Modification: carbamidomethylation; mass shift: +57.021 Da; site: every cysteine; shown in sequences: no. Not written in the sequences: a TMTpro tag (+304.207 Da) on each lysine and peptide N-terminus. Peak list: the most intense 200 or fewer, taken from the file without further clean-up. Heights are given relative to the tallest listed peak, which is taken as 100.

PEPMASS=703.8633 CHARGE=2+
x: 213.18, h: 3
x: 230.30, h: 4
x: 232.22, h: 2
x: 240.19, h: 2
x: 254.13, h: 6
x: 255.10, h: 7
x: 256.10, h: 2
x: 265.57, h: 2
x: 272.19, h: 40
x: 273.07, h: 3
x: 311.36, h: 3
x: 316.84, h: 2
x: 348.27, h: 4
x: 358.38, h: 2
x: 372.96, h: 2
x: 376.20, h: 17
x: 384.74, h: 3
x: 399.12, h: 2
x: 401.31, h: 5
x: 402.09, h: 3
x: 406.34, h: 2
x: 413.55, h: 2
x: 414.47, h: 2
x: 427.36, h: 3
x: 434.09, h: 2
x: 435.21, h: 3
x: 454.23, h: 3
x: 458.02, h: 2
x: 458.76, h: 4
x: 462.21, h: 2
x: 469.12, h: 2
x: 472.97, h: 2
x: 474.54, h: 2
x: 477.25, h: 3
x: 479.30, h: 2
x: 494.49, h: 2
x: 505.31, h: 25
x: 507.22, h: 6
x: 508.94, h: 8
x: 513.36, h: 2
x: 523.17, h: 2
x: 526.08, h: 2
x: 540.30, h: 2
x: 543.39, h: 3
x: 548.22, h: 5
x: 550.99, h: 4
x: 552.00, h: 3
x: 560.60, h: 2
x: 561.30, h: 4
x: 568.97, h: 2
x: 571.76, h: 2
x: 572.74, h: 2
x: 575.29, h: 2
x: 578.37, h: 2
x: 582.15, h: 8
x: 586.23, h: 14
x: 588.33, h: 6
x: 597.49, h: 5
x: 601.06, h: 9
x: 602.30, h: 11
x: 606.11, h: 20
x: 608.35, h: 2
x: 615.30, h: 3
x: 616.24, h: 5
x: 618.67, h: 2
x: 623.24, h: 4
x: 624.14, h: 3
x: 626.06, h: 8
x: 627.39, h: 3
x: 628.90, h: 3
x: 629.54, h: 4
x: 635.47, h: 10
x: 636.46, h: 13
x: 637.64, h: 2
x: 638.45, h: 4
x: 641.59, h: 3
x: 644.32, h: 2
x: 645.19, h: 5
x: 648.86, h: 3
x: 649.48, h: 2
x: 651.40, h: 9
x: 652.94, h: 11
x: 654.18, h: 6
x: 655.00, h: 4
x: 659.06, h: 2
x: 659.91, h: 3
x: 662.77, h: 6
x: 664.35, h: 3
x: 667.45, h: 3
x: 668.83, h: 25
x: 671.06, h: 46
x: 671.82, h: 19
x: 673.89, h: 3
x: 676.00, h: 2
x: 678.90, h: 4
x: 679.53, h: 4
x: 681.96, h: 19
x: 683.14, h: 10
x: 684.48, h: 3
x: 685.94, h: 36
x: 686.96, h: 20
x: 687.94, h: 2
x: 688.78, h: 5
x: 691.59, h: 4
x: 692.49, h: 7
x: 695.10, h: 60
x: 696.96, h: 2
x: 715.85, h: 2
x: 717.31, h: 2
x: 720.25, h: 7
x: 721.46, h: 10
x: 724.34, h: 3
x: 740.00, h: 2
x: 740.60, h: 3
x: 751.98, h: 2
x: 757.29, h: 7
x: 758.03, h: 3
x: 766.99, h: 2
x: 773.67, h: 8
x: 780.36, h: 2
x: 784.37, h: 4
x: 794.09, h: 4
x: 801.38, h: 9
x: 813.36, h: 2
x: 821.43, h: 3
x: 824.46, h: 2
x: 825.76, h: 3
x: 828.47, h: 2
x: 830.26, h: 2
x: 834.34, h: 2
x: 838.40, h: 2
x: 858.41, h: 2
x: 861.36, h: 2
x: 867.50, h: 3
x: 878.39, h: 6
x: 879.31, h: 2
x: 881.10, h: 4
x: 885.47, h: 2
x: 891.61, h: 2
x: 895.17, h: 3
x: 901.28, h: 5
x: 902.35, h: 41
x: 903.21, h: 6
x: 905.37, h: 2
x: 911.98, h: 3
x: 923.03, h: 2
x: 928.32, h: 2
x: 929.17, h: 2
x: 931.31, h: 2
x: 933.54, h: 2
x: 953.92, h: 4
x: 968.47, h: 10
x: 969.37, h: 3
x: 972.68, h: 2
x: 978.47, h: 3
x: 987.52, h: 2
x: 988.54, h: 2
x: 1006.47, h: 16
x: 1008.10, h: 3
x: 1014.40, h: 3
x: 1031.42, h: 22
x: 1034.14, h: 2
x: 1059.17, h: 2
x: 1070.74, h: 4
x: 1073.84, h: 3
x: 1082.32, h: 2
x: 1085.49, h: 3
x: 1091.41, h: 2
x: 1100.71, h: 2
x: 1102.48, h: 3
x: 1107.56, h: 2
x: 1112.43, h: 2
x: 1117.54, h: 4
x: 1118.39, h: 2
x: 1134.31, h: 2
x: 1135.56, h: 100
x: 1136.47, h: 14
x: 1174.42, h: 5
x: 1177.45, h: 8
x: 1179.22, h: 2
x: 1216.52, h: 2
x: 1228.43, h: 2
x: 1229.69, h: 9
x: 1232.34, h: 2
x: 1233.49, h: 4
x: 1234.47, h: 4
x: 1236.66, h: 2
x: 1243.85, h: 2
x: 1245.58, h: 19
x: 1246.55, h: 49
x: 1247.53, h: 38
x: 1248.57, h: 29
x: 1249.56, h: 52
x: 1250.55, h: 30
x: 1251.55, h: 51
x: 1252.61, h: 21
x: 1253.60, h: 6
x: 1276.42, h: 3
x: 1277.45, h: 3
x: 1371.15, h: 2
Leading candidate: AETNTGQEPR - very high
Modifications: only the fixed ones | Formula: C51[13C]7H96N16[15N]2O22 | Explained intensity: 29% | Bond coverage: 8 of 9 | Protein match: Serine--tRNA ligase, mitochondrial (SARS2, Q9NP81)
Peak identities: 254.13 y2-H2O | 255.10 y2-NH3 | 272.19 y2 | 348.27 a1 | 376.20 b1 | 477.25 a2 | 505.31 b2 | 586.23 y5 | 588.33 b3-H2O | 695.10 precursor-H2O(2+) | 720.25 b4 | 801.38 y7 | 821.43 b5 | 878.39 b6 | 879.31 b6 M+1 | 902.35 y8 | 903.21 y8 M+1 | 1006.47 b7 | 1014.40 y9-NH3 | 1031.42 y9 | 1117.54 b8-H2O | 1135.56 b8 | 1136.47 b8 M+1

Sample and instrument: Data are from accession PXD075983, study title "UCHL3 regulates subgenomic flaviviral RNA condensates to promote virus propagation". Sample species: Homo sapiens. Experimental condition: strain: HEK293; material: streptavidin pulldown of cell lysate; extract: biotinylated proteins (BASU proximity labelling, streptavidin enrichment); mixed conditions: ZIKV sfRNA-BoxB or control RNA motif, Zika virus or mock infection. The peptides come from proteins digested with trypsin. Fragmentation was carried out by CID, with Q Exactive HF as the instrument. Fragments were measured at unit resolution, so match them within 0.5 m/z.